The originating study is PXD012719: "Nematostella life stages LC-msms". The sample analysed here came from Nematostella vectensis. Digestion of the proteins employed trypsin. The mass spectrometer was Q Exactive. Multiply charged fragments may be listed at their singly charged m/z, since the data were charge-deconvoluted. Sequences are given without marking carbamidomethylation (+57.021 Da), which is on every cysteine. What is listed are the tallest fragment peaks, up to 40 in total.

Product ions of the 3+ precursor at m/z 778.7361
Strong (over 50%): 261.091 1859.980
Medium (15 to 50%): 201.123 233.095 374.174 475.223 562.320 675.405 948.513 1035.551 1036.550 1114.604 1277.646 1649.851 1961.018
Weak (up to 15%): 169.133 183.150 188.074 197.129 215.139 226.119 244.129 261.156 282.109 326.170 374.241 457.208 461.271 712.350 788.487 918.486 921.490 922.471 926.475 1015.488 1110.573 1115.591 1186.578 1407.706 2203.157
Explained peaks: internal LT-H2O = 197.13 | internal LS = 201.12 | internal LT = 215.14 | a2 = 233.10 | y2-NH3 = 244.13 | b2 = 261.09 | y2 = 261.16 | internal PID = 326.17 | b3 = 374.17 | y3 = 374.24 | b4-H2O = 457.21 | y4 = 461.27 | b4 = 475.22 | y5 = 562.32 | y6 = 675.41 | internal PIDKEE = 712.35 | y7 = 788.49 | y16-H2O^2+ = 921.49 | y8 = 948.51 | y9 = 1035.55 | y14 = 1649.85 | y16 = 1859.98 | y17 = 1961.02 | y19 = 2203.16
Candidate peptides:
1) MELTPIDKEELSCILTSLNK, almost certain
Modifications: only the fixed ones; Chemical formula: C100H172N24O35S2; Mass error: +0.3 ppm; Share of listed intensity explained: 75%; Precursor neutral mass: 2333.186 Da